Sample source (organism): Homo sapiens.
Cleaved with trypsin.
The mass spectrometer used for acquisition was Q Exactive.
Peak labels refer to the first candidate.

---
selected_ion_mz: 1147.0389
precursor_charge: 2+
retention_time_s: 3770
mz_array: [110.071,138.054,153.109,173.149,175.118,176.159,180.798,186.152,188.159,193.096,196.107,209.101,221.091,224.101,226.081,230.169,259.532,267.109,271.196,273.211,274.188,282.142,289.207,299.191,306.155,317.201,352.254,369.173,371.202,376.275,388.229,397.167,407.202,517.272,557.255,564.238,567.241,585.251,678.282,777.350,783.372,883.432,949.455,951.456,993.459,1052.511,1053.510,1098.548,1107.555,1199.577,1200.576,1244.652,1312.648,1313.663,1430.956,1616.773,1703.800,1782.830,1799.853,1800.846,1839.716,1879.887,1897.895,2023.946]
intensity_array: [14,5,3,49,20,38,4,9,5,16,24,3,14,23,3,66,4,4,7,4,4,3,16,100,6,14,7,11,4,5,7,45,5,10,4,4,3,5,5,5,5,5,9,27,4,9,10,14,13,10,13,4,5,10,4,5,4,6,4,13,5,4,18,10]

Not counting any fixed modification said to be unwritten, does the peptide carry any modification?
Yep: a TMT 6/10/11-plex tag on the N-terminus and phosphorylation on S1.

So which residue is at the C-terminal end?
R, arginine.

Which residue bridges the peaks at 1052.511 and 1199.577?
The difference is 147.066, which corresponds to phenylalanine (F), residue mass 147.068.

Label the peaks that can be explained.
m/z 175.118: y1
m/z 274.188: y2
m/z 388.229: y3
m/z 517.272: y4
m/z 783.372: y6
m/z 951.456: y8
m/z 1052.511: y9
m/z 1199.577: y10
m/z 1312.648: y11
m/z 1799.853: y16
m/z 397.167: b1
m/z 371.202: y3-NH3
m/z 1782.830: y16-NH3
m/z 1879.887: y17-NH3
m/z 883.432: b7-H3PO4
m/z 369.173: a1
m/z 282.142: int(PPS)
m/z 306.155: int(PAH)
m/z 407.202: int(TPAH)
m/z 564.238: int(PAHEE)
m/z 585.251: int(PPSSSE)
m/z 678.282: int(PAHEEN)
m/z 110.071: Imm-H
m/z 230.169: intact tag
m/z 1053.510: y9 M+1
m/z 1200.576: y10 M+1

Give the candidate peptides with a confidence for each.
[+229.1629]-S[+79.9663]PPSSSEIFTPAHEENVR
Certainty: confident
Could also be: none

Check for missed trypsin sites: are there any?
There are none.

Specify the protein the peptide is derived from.
Mapk-regulated corepressor-interacting protein 1 (MCRIP1, C9JLW8), residues 21 to 38.